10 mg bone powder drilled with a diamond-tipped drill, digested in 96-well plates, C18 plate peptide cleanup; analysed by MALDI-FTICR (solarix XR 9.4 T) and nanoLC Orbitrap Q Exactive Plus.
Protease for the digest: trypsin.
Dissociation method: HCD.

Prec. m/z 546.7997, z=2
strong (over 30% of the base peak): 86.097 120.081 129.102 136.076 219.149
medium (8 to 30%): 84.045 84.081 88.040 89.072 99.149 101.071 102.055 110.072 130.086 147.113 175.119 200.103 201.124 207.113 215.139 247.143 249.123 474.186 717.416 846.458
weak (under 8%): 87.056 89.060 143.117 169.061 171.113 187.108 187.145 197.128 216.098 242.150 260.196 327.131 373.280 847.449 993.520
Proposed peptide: VFESQELIK (confidence 99%)
Modifications: none; Formula: C50H81N11O16; Monoisotopic mass: 1091.5863 Da; Bonds covered: 6 of 8; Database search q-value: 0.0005; Precursor neutral mass: 1091.585 Da; Stretches of unproven order: S4-E6
Marked peaks:
84.045,imm(E-H2O)
84.081,imm(K-NH3)
86.097,imm(L/I)
101.071,imm(Q)
102.055,imm(E)
120.081,imm(F)
129.102,y1-H2O
130.086,y1-NH3
147.113,y1
216.098,SQ internal
219.149,a2
247.143,b2
260.196,y2
373.280,y3
474.186,ESQE internal
717.416,y6
846.458,y7
993.520,y8